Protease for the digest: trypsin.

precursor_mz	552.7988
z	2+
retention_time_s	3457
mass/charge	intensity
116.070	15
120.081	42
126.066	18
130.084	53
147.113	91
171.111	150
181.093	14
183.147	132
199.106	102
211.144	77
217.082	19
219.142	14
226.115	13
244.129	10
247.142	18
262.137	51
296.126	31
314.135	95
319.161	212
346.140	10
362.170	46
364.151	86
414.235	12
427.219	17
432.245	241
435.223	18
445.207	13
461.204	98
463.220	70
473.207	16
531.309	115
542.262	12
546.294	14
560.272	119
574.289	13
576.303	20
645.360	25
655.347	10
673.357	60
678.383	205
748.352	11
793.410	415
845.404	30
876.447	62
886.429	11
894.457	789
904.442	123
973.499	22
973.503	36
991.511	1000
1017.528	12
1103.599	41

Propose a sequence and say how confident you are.
1. LPTDFVIGDK (0.99)

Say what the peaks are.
{"imm. F": 120.081, "y1": 147.113, "internal IG": 171.111, "a2": 183.147, "b2": 211.144, "internal TD": 217.082, "y2-H2O": 244.129, "internal FV": 247.142, "y2": 262.137, "internal PTD-H2O": 296.126, "internal PTD": 314.135, "y3": 319.161, "internal TDF-H2O": 346.140, "internal DFV": 362.170, "internal TDF": 364.151, "y4-H2O": 414.235, "b4": 427.219, "y4": 432.245, "internal PTDF": 461.204, "internal TDFV": 463.220, "y5": 531.309, "a5": 546.294, "internal PTDFV": 560.272, "b5": 574.289, "a6": 645.360, "b6-H2O": 655.347, "b6": 673.357, "y6": 678.383, "y7": 793.410, "y8-H2O": 876.447, "y8": 894.457, "y9-H2O": 973.499, "y9": 991.511}

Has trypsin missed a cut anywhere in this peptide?
Missed cleavages: none.

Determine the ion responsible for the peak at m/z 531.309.
mz=531.309; ion=y5; description=the last 5 residues (VIGDK), charge 1+

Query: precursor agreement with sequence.
The error is -2.9 ppm, given a calculated m/z of 552.8004.

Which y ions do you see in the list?
y1, y2, y3, y4, y5, y6, y7, y8 and y9.